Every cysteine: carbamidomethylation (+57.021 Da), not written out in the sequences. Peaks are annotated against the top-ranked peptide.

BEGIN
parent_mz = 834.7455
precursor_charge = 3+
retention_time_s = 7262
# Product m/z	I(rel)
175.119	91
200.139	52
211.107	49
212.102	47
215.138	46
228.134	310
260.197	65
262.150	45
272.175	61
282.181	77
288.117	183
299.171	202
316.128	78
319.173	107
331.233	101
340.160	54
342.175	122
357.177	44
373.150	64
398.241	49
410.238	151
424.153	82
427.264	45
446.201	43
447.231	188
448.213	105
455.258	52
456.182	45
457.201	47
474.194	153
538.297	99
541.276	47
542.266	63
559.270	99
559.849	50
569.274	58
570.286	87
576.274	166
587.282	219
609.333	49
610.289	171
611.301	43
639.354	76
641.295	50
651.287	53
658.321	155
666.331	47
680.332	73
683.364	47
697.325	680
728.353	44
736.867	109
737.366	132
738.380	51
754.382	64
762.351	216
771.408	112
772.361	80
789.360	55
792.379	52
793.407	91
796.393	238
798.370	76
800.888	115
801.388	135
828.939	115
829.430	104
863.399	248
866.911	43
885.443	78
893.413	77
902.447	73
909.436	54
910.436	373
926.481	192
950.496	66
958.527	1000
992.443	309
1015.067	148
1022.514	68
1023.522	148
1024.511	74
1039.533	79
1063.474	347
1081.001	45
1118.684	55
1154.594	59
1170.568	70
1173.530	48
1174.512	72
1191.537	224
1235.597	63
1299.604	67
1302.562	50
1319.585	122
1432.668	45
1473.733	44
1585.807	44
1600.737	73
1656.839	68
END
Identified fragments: {"y1": 175.119, "y3": 319.173, "y4": 448.213, "y5": 576.274, "y6": 762.351, "y7": 863.399, "y8": 992.443, "y9": 1063.474, "y10": 1191.537, "y11": 1319.585, "y12": 1432.668, "y14^2": 800.888, "b2": 228.134, "b3": 299.171, "b4": 398.241, "b6": 658.321, "b7": 771.408, "b8": 902.447, "y10-H2O": 1173.530, "y10-NH3": 1174.512, "y11-NH3": 1302.562, "y14-NH3^2": 792.379, "b2-NH3": 211.107, "b6-NH3": 641.295, "b7-NH3": 754.382, "a2": 200.139, "internal PAL": 282.181, "internal PALQ": 410.238, "internal QQAE": 457.201, "internal PALQQ": 538.297, "internal PALQQA": 609.333, "y14^2 13C": 801.388}
Best match: INAVEMLMPALQQAETWQESGR (99%)
Modified residues: none
Molecular formula: C107H172N30O35S2
Precursor mass error: +4.1 ppm
Matched intensity: 35%
Bonds covered: 17 of 21
Neutral mass: 2501.215 Da
Order taken from the database: I1-N2, E5-M6, P9-A10, S20-G21
Probable second peptide in the scan: TGEWLPNQTLEDIREYLIAIK, 3+, precursor 834.78. Ions: y2 260.197, b3 288.117, y3 331.233, b4 474.194, b5 587.282

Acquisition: The origin of the sample is Bacillus atrophaeus ATCC 9372. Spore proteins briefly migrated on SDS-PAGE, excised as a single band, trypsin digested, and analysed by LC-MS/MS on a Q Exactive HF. The digesting enzyme was trypsin. Measurements were performed with Q Exactive HF as the instrument.